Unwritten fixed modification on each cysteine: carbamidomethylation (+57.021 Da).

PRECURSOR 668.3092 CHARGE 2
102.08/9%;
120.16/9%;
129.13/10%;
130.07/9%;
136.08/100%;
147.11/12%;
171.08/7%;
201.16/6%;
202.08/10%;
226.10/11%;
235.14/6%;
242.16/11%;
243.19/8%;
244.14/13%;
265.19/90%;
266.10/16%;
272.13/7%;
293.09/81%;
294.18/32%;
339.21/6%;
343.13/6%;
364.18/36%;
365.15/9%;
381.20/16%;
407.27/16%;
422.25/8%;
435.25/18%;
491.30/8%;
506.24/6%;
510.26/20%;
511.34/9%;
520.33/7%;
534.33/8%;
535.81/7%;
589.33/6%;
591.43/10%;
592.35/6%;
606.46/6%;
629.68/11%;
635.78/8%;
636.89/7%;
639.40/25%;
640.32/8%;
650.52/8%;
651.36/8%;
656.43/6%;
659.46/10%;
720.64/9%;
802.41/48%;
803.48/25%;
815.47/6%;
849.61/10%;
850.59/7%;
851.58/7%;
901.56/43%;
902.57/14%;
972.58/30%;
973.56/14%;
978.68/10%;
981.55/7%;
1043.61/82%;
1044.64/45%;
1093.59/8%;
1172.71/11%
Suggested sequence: YEAAVYEESFK
ID confidence: 99%
Alternatives: none found
Mods: none
Calculated monoisotopic mass: 1334.6030 Da
Precursor error: +0.6 ppm
Explained intensity: 62%
Backbone bonds with an ion: 9 of 10
Order not fixed by the main ion series: S9-F10
Peak labels:
147.11: y_1
381.20: y_3
510.26: y_4
639.40: y_5
802.41: y_6
901.56: y_7
972.58: y_8
1043.61: y_9
1172.71: y_10
293.09: b_2
364.18: b_3
435.25: b_4
534.33: b_5
129.13: y_1-H2O
265.19: a_2
407.27: a_4
506.24: a_5
659.46: prec-H2O²⁺
120.16: immonium F
365.15: b_3+i
511.34: y_4+i
640.32: y_5+i
803.48: y_6+i
902.57: y_7+i
973.56: y_8+i
1044.64: y_9+i

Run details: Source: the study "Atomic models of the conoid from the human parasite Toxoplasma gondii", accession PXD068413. In terms of species, the sample is from Toxoplasma gondii. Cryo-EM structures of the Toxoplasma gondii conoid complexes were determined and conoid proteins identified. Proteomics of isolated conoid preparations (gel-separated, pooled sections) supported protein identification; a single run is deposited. Protein cleavage by trypsin. Measured on Orbitrap Eclipse. Low-resolution MS/MS; allow 0.5 m/z on fragment masses.